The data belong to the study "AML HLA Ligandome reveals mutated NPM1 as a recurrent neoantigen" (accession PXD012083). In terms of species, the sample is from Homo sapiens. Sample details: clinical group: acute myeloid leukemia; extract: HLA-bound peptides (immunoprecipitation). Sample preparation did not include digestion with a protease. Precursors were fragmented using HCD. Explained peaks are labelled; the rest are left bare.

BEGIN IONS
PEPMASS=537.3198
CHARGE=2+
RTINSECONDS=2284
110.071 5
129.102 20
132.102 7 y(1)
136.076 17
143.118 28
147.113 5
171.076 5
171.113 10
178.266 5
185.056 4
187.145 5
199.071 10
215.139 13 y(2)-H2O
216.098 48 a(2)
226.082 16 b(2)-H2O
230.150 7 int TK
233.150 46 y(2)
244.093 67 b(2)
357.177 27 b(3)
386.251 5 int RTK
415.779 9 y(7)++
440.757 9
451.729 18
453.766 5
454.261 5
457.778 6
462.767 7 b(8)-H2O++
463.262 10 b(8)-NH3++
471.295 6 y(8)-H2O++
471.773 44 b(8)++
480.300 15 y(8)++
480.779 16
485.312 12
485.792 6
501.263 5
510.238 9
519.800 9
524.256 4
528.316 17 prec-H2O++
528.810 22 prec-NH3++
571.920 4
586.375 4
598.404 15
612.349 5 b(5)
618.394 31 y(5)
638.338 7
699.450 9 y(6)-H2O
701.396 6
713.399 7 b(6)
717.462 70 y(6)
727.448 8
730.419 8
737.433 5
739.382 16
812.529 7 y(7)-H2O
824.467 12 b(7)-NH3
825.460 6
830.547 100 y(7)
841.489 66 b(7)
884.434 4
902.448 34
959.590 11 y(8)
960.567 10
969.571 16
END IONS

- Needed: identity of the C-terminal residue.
  Leucine or isoleucine, L/I.

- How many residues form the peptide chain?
  It contains 9 residues.

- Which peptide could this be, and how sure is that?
  NELVRTKTL
Posterior probability: 0.99
Other candidates: -
Another precursor seems to contribute: AVYTKMMTK (2+), giving y(1) at 147.11 | b(2) at 171.11 | y(4) at 510.24 | y(5) at 638.34 | y(6) at 739.38 | y(7) at 902.45